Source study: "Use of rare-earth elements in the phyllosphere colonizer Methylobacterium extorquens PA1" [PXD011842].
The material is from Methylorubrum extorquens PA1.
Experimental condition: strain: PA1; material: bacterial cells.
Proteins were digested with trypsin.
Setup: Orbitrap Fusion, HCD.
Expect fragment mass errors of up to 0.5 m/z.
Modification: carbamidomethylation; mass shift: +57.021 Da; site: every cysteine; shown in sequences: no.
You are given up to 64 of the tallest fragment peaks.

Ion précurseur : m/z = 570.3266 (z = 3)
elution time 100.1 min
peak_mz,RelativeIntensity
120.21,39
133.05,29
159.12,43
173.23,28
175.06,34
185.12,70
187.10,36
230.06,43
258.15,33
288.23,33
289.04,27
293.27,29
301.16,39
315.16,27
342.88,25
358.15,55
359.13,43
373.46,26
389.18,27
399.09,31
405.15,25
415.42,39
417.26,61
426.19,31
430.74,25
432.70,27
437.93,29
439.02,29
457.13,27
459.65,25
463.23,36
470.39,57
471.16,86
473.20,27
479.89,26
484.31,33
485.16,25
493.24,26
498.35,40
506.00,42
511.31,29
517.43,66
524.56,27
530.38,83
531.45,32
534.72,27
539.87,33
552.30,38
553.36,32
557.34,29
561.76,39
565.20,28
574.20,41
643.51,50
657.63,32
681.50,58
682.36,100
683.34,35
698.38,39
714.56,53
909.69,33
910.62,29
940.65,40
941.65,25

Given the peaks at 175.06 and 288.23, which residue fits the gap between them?
For a gap of 113.17, the match is leucine or isoleucine (L/I), with residue mass 113.08.

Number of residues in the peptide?
It has 15 residues.

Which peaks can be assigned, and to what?
imm W = 159.12; y1 = 175.06; a2 = 185.12; y2 = 288.23; y3 = 417.26; y8 2+ = 471.16; b4 or b9 2+ = 498.35; y4 = 530.38; y4 M+1 = 531.45; y5 = 643.51; b6 = 698.38; y6 = 714.56; y8 = 940.65; y8 M+1 = 941.65

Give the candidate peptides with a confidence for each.
LVWVEAAPEALLEIR
ID confidence: 0.99
Other contenders: none

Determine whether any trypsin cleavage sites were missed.
None.